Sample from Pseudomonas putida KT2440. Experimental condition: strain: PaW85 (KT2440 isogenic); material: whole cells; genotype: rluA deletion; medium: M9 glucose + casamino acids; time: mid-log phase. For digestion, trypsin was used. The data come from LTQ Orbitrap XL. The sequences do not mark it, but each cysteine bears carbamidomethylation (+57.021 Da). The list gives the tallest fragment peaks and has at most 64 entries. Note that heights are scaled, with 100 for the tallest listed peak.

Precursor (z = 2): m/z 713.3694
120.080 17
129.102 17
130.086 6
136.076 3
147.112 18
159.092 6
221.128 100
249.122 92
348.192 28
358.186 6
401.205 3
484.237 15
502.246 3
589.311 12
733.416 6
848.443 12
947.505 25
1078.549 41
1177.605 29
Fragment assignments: {"147.112": "y1 +K", "733.416": "y5", "848.443": "y6 +D", "947.505": "y7 +V", "1078.549": "y8 +M", "1177.605": "y9 +V", "589.311": "y9^2+", "249.122": "b2 +TF", "348.192": "b3 +V", "129.102": "y1-18", "130.086": "y1-17", "221.128": "a2", "502.246": "int(MVDR)", "120.080": "immonium F", "159.092": "immonium W"}
Proposed sequence: TFVMVDRPFWK
Conf.: almost certain
Modifications: none
Calculated monoisotopic mass: 1424.7275 Da
Mass error: -2.3 ppm
Matched intensity: 94%
Bonds covered: 6 of 10
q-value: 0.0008
Protein: Tryptophan 2-monooxygenase (davB, Q88QV1)
Location: 366-376
Neutral mass: 1424.724 Da
Residues the ladder does not order: T1-F2, R7-W10